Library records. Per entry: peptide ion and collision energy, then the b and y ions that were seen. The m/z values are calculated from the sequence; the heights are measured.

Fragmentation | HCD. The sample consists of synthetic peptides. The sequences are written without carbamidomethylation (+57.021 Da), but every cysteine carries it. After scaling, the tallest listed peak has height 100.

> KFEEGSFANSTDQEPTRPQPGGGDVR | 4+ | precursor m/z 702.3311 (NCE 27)
274.187 : 28 [y2], 276.171 : 1 [b2], 329.169 : 5 [y7++], 405.213 : 3 [b3],
412.886 : 5 [y12+++], 441.725 : 2 [y9++], 448.711 : 2 [b8++], 498.587 : 2 [y14+++],
505.733 : 2 [b9++], 534.256 : 3 [b4], 549.249 : 7 [b10++], 560.279 : 2 [y6],
570.299 : 2 [y11++], 591.277 : 4 [b5], 599.622 : 1 [y17+++], 618.826 : 100 [y12++],
657.331 : 8 [y7], 678.309 : 7 [b6], 683.347 : 26 [y13++], 747.376 : 25 [y14++],
785.836 : 4 [b14++], 804.890 : 36 [y15++], 825.378 : 13 [b7], 855.414 : 14 [y16++],
882.443 : 3 [y9], 896.415 : 14 [b8], 898.930 : 9 [y17++], 955.951 : 7 [y18++],
991.470 : 1 [y19++], 1010.458 : 9 [b9], 1011.464 : 5 [b18++], 1075.493 : 2 [b19++],
1097.490 : 4 [b10], 1198.537 : 3 [b11], 1313.564 : 3 [b12]

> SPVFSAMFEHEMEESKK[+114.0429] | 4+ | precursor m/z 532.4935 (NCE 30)
131.081 : 17 [y1++], 185.092 : 100 [b2], 261.156 : 30 [y1], 284.160 : 61 [b3],
389.251 : 11 [y2], 431.229 : 31 [b4], 476.283 : 30 [y3], 518.261 : 28 [b5],
566.259 : 34 [y8++], 589.298 : 29 [b6], 605.325 : 13 [y4], 615.271 : 7 [y14+++],
630.780 : 9 [y9++], 631.779 : 27 [b11++], 704.314 : 43 [y10++], 734.368 : 10 [y5],
761.821 : 8 [b13++], 769.834 : 48 [y11++], 805.353 : 47 [y12++], 848.869 : 76 [y13++],
867.407 : 6 [b8], 922.403 : 12 [y14++], 994.451 : 10 [y7]

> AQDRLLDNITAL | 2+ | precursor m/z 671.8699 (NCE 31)
132.102 : 17 [y1], 200.103 : 7 [b2], 203.139 : 38 [y2], 304.187 : 11 [y3],
406.717 : 7 [b7++], 463.738 : 36 [b8++], 471.231 : 4 [b4], 520.280 : 10 [b9++],
570.804 : 30 [b10++], 584.315 : 7 [b5], 606.323 : 6 [b11++], 697.399 : 19 [b6],
812.426 : 39 [b7], 926.469 : 100 [b8], 1039.553 : 42 [b9], 1140.601 : 24 [b10],
1143.637 : 4 [y10], 1211.638 : 6 [b11]

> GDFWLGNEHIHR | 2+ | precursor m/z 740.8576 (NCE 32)
175.119 : 23 [y1], 312.178 : 26 [y2], 320.124 : 19 [b3], 425.262 : 11 [y3],
431.718 : 9 [y7++], 488.260 : 13 [y8++], 506.203 : 18 [b4], 562.321 : 19 [y4],
581.299 : 11 [y9++], 619.287 : 5 [b5], 654.833 : 8 [y10++], 676.309 : 2 [b6],
691.363 : 7 [y5], 805.406 : 12 [y6], 862.428 : 100 [y7], 919.394 : 1 [b8],
975.512 : 54 [y8], 1056.453 : 5 [b9], 1161.591 : 11 [y9], 1169.537 : 4 [b10],
1306.596 : 2 [b11]